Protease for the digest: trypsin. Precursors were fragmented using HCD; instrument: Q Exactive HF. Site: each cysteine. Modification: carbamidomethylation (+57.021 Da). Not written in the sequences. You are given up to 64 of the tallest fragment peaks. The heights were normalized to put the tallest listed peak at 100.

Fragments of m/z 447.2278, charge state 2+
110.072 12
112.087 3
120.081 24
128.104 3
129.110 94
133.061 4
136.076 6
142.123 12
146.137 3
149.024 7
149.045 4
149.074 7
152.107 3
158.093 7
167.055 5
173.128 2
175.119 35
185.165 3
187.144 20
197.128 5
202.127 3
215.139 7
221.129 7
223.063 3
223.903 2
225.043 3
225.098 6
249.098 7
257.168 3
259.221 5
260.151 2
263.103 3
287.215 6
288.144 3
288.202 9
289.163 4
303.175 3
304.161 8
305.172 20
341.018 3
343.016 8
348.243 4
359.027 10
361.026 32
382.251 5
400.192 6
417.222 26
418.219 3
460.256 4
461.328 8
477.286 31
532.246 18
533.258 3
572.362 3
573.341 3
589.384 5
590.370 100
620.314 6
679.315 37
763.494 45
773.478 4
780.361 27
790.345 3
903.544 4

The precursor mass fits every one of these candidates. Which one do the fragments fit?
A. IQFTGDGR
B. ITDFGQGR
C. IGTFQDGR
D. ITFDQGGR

D - ITFDQGGR.

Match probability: 0.99
Peak assignments: y1 = 175.12, y3 = 289.16, y4 = 417.22, y5 = 532.25, y6 = 679.32, y7 = 780.36, b2 = 215.14, y1-NH3 = 158.09, y4-NH3 = 400.19, b2-H2O = 197.13, a2 = 187.14, imm R-NH3 = 112.09, imm F = 120.08